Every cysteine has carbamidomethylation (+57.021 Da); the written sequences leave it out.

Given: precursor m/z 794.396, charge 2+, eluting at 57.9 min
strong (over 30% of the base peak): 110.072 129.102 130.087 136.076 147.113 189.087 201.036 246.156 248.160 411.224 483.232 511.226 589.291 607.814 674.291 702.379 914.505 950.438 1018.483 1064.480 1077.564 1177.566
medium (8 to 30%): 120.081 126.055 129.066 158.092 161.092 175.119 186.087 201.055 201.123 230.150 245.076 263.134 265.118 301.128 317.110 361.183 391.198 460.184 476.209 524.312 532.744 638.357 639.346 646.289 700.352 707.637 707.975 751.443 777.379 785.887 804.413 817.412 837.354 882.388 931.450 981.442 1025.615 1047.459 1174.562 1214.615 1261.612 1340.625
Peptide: STGQHYYLNIYTK - 99%
Mods: none
Elemental formula: C73H106N18O22
Calculated monoisotopic mass: 1586.7729 Da
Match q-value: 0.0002
Neutral mass: 1586.777 Da
Residues whose order the peaks leave open: S1-T2, G3-Q4
Assigned peaks:
147.113 → y1
248.160 → y2
411.224 → y3
524.312 → y4
638.357 → y5
751.443 → y6
914.505 → y7
1077.564 → y8
1214.615 → y9
607.814 → y9 2+
700.352 → y11 2+
189.087 → b2
511.226 → b5
674.291 → b6
837.354 → b7
950.438 → b8
1064.480 → b9
532.744 → b9 2+
1177.566 → b10
589.291 → b10 2+
1340.625 → b11
129.102 → y1-H2O
130.087 → y1-NH3
230.150 → y2-H2O
1047.459 → b9-NH3
161.092 → a2
483.232 → a5
785.887 → precursor-NH3 2+
158.092 → GQ-CO internal
186.087 → GQ internal
265.118 → YT internal
301.128 → HY internal
391.198 → YLN internal
110.072 → imm H
136.076 → imm Y

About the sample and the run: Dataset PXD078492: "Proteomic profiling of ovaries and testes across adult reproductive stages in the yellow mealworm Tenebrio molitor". The sample was taken from Tenebrio molitor. Conditions of this sample: material: ovary; time: 1 days post-eclosion. Proteolytic enzyme: trypsin. Setup: Q Exactive HF, HCD.